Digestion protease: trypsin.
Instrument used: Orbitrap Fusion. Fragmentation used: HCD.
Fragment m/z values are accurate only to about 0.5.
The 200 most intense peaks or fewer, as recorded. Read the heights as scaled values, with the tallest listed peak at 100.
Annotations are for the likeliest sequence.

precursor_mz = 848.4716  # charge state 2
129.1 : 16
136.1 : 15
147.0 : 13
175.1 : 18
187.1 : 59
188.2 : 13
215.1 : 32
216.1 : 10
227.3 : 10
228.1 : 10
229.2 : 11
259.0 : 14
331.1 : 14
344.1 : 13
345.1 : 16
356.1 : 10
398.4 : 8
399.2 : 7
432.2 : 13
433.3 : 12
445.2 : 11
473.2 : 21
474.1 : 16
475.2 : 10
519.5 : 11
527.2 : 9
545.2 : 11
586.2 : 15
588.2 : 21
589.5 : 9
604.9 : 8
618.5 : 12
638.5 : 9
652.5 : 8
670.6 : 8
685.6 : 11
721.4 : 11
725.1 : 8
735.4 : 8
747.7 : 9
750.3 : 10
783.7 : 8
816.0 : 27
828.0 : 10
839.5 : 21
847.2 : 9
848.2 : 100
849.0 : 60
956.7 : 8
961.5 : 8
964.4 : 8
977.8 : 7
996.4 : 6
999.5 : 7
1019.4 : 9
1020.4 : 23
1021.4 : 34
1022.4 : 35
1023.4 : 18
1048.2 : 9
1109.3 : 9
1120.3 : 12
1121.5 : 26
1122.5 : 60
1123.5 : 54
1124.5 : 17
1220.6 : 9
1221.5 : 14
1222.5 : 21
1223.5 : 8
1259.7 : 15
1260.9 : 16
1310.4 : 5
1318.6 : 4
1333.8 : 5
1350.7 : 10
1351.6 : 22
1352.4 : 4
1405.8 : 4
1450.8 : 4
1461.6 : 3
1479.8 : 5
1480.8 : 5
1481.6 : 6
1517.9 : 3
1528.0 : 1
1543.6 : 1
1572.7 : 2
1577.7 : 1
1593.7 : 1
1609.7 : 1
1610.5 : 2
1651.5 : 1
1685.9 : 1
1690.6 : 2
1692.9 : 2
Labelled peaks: [(175.1, "y(1)"), (187.1, "a(2)"), (215.1, "b(2)"), (344.1, "b(3)"), (345.1, "y(3)"), (588.2, "b(5)"), (839.5, "p-H2O^2"), (1221.5, "y(10)"), (1222.5, "b(10)"), (1223.5, "b(10) 13C"), (1333.8, "b(11)-H2O"), (1351.6, "b(11)"), (1352.4, "b(11) 13C"), (1481.6, "y(12)")]
Rank 1: LTEMIPRRPQEGLR
Match confidence: 0.95
Lower-ranked matches: -
Mass error: +2.1 ppm
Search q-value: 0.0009
From protein: TRIO and F-actin-binding protein (Triobp, Q99KW3)
Position in protein: 180-193
Organism: Mus musculus
Observed mass: 1694.929 Da
Order not fixed by the main ion series: L1-T2, P6-Q10, G12-L13